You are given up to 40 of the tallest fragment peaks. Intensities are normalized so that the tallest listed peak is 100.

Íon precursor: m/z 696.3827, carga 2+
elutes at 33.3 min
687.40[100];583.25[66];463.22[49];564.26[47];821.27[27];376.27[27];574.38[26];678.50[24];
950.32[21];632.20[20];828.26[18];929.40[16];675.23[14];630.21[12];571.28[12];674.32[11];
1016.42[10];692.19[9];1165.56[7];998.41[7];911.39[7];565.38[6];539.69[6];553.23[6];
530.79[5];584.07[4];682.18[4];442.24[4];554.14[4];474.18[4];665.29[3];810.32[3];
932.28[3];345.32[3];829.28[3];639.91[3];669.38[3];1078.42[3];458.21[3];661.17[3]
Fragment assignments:
376.27: y1 +K(tmt)
463.22: y2 +S
564.26: y3 +T
692.19: y4 +Q
821.27: y5 +E
950.32: y6 +E
1078.42: y7 +Q
539.69: y7++
1165.56: y8 +S
583.25: y8++
639.91: y9++ +L
442.24: b4
571.28: b5 +E
828.26: b7 +EQ
929.40: b8 +T
1016.42: b9 +S
674.32: y4-H2O
675.23: y4-NH3
932.28: y6-H2O
574.38: y8-H2O++
553.23: b5-H2O
682.18: b6-H2O
810.32: b7-H2O
911.39: b8-H2O
998.41: b9-H2O
687.40: p-H2O++
565.38: y3 M+1
829.28: b7 M+1
Match: LLSQEEQTSK(tmt)
Match probability: 99%
Modifications: a TMT 6/10/11-plex tag on K10
Elemental formula: C56[13C]4H103N14[15N]O22
Mass error: +0.1 ppm
Bond coverage: 9 of 9
From protein: Ras/Rap GTPase-activating protein SynGAP (Syngap1, F6SEU4)

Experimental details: The biological material was derived from Mus musculus. Digest: trypsin. Peptide fragmentation: CID. Expect fragment mass errors of up to 0.5 m/z.